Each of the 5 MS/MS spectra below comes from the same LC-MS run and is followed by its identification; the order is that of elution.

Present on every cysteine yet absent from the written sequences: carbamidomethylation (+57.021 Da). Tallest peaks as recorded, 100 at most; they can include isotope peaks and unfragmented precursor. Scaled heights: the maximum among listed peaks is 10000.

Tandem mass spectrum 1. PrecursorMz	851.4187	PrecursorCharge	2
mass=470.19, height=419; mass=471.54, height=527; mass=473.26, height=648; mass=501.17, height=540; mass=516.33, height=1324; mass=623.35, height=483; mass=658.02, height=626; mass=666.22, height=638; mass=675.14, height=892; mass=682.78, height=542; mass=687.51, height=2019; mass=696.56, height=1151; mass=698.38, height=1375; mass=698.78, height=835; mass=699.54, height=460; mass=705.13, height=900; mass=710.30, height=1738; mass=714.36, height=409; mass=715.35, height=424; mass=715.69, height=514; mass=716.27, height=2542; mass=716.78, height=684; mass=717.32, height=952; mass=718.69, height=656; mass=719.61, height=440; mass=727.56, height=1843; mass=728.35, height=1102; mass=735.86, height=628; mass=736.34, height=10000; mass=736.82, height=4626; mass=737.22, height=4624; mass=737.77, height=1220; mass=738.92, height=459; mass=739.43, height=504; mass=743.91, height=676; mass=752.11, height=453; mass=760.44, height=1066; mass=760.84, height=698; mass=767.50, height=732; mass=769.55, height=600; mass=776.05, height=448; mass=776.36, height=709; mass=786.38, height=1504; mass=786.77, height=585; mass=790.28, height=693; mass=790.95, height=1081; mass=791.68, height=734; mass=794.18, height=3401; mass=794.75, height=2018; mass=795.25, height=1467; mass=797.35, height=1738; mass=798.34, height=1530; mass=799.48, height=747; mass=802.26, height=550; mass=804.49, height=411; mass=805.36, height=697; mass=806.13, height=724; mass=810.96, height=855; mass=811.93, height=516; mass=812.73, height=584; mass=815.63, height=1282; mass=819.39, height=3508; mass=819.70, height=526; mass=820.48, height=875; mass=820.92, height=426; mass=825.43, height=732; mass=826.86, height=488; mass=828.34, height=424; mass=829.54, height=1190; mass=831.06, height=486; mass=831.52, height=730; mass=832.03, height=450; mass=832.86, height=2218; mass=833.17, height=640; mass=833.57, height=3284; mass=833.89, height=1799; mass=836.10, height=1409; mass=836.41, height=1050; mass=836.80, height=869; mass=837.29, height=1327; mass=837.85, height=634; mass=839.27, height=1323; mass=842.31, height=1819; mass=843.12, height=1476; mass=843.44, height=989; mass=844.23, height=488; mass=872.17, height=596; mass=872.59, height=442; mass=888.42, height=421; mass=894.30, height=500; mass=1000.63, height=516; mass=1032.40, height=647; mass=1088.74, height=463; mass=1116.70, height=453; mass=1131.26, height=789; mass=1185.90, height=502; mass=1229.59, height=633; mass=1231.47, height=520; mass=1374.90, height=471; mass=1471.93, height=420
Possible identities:
#1 MVPM(ox)NNSDVPQPTKK, 0.95
Peak assignments: y4+ 473.26, y6+ 698.38, y7+ 797.35, y13++ 736.34, b7+ 790.28, b11+ 1229.59, b8-NH3+ 888.42, p-H2O++ 842.31

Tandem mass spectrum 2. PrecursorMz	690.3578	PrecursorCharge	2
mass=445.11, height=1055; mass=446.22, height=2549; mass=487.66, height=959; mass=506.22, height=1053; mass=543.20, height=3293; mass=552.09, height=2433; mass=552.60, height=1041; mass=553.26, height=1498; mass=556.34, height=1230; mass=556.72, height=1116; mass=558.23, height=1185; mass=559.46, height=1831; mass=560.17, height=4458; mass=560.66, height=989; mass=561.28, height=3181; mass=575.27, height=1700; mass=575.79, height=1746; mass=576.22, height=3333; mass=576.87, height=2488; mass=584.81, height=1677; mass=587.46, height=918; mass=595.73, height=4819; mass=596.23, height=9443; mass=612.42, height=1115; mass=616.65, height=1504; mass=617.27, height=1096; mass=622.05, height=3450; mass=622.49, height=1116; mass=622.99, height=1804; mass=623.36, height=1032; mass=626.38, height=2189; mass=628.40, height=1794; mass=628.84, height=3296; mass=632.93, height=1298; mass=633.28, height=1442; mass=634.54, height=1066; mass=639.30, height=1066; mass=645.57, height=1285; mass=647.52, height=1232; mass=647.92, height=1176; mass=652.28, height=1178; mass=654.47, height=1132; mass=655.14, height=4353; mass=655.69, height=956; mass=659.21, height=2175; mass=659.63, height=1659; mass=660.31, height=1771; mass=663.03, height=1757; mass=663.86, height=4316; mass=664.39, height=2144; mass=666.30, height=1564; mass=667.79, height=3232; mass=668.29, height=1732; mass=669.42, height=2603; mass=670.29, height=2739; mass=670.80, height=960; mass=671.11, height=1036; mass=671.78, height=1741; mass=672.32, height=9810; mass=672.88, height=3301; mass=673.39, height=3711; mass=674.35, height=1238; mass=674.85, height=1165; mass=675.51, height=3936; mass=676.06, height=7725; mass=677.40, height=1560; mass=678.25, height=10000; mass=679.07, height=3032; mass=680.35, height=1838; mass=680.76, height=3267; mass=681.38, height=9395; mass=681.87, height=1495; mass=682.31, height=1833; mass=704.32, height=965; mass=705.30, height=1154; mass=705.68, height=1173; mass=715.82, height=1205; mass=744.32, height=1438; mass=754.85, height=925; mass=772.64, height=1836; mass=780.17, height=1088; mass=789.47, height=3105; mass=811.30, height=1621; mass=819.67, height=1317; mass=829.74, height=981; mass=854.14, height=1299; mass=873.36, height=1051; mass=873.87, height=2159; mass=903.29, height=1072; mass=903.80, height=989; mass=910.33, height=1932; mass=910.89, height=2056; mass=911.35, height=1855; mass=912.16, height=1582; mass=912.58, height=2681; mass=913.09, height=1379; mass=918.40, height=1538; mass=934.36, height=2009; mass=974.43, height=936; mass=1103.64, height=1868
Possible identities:
#1 FEEGKLDDSIVK, 0.99
Peak assignments: y4+ 446.22, y6+ 676.06, y7+ 789.47, y9+ 974.43, y10+ 1103.64, b6+ 704.32, b8+ 934.36, b4-H2O+ 445.11, p-H2O++ 681.38

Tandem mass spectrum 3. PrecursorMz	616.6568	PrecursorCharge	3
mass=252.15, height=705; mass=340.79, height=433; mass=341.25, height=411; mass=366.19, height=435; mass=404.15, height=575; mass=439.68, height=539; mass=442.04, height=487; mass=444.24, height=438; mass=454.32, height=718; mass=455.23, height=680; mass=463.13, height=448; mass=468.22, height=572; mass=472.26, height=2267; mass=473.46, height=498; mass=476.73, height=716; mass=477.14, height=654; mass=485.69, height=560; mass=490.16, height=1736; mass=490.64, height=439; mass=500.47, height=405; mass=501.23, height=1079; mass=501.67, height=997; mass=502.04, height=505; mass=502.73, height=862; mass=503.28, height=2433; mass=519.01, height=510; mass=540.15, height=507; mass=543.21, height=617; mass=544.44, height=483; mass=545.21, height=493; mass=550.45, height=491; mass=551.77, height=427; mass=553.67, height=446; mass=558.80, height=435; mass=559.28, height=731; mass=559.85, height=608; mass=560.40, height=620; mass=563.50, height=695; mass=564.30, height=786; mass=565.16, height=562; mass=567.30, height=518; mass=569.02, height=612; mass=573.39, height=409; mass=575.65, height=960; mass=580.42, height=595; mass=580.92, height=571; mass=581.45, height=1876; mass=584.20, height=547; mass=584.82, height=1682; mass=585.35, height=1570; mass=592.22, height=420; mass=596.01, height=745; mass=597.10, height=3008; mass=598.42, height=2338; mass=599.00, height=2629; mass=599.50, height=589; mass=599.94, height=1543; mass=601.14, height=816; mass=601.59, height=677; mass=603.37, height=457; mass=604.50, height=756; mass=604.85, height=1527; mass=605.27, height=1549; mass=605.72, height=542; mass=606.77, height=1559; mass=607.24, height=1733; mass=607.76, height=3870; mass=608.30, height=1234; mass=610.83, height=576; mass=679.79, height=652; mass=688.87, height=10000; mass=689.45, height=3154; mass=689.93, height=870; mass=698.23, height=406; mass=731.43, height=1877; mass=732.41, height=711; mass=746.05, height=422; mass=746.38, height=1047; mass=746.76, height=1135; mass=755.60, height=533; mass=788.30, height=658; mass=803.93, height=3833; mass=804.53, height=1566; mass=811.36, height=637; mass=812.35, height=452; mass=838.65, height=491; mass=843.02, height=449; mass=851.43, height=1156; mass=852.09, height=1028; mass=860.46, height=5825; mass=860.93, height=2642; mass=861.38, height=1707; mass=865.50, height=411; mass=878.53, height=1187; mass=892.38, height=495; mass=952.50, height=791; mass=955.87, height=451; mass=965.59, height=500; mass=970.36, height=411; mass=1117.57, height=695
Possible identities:
#1 KLDDPENASFLDSIRK, 0.99
Peak assignments: y4+ 503.28, y6+ 731.43, y7+ 878.53, y8+ 965.59, y10++ 575.65, y12++ 688.87, y13++ 746.76, y14++ 803.93, y15++ 860.46, b4+ 472.26, b6+ 698.23, b9+ 970.36, b10+ 1117.57, b11-H2O++ 606.77, b15++ or y15-H2O++ 851.43, y6+ isotope 732.41

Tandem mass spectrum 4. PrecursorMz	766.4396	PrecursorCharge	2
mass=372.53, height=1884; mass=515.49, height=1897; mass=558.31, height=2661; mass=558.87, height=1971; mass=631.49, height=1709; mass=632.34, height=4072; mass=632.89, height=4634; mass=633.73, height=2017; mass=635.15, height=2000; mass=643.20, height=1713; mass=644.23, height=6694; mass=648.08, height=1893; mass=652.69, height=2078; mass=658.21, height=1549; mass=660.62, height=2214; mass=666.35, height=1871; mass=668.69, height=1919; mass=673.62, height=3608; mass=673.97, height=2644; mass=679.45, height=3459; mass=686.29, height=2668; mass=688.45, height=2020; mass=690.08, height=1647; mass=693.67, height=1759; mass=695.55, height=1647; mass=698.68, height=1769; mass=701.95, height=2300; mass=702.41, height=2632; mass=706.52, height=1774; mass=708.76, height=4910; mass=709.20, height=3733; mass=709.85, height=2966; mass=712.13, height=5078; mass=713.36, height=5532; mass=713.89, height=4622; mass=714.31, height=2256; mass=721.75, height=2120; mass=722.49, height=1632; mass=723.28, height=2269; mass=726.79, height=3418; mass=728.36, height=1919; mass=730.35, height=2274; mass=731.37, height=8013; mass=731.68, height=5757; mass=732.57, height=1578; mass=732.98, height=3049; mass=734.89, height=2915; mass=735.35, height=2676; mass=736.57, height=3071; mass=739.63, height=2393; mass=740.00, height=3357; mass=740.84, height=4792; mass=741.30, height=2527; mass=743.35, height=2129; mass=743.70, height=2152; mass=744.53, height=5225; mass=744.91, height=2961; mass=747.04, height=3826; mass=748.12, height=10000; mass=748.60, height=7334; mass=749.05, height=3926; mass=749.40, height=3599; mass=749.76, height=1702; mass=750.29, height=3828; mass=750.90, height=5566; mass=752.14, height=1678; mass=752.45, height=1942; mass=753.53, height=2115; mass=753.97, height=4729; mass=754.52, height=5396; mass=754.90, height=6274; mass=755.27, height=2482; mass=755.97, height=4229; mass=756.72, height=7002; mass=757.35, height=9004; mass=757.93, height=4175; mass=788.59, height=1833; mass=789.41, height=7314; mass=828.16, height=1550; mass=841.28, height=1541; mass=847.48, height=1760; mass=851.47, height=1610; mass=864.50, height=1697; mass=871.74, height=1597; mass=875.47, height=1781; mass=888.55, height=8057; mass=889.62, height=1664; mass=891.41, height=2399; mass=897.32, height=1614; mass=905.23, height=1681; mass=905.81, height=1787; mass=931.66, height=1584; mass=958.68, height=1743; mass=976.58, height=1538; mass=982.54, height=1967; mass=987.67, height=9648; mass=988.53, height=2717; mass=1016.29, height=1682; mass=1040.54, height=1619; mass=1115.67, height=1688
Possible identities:
#1 SVTEKVVTLTEIGR, 0.99
Peak assignments: y6+ 688.45, y7+ 789.41, y8+ 888.55, y9+ 987.67, y10+ 1115.67, y12++ 673.62, b6+ 644.23, b7+ 743.35, b10-H2O+ 1040.54, y5-NH3+ or y10++ 558.31, p-H2O++ 757.35, y8+ isotope 889.62, y9+ isotope 988.53

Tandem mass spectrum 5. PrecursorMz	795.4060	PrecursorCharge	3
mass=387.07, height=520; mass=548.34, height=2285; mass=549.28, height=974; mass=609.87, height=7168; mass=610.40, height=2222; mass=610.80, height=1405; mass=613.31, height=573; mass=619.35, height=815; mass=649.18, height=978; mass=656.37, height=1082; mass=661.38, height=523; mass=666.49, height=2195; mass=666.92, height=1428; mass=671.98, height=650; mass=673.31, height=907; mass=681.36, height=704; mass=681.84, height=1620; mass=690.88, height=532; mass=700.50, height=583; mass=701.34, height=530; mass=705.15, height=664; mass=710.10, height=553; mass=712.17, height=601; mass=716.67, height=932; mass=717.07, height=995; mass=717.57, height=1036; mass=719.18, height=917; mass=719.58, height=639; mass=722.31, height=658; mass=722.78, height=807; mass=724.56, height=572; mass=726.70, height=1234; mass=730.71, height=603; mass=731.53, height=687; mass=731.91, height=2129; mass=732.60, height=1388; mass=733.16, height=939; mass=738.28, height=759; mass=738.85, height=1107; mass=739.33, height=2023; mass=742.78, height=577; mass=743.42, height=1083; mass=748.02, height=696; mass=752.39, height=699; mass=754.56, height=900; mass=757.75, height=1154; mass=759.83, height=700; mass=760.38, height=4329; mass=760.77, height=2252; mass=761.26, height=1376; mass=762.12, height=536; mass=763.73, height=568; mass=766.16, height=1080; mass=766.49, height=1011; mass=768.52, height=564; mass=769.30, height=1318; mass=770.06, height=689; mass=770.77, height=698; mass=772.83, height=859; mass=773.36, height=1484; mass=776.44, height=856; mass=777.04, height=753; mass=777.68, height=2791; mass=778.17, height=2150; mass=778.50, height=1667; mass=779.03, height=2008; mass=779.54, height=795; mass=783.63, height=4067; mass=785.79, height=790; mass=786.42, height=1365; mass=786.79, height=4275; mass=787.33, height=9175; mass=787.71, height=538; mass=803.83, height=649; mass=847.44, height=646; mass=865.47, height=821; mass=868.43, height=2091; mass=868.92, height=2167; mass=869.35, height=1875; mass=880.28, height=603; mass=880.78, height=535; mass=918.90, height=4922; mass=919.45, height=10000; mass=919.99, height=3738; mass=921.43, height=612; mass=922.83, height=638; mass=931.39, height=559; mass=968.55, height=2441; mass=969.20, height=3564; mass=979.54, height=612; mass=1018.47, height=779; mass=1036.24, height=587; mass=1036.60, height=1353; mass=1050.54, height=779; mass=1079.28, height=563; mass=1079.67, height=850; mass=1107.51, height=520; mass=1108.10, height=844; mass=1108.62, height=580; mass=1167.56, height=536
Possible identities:
#1 GLDYVTESSTLPSSYKPTSVPR, 0.90
Peak assignments: y6+ 656.37, y11++ 609.87, y12++ 666.49, y13++ 717.07, y14++ 760.77, y16++ 868.43, y17++ 919.45, y18++ 968.55, b5+ 548.34, b6+ 649.18, b8+ 865.47, y7-H2O+ 766.49, b8-H2O+ 847.44, b5+ isotope 549.28

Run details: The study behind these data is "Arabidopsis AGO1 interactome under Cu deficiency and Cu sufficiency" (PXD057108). Sample species: Arabidopsis thaliana. The sample: strain: Col-0; material: seedlings; time: 12 days growth; extract: Strep-Tactin affinity purification of TST-AGO1 complexes. Protease used: trypsin. Acquisition details: instrument Orbitrap Fusion, fragmentation CID. Fragment tolerance: 0.5 m/z.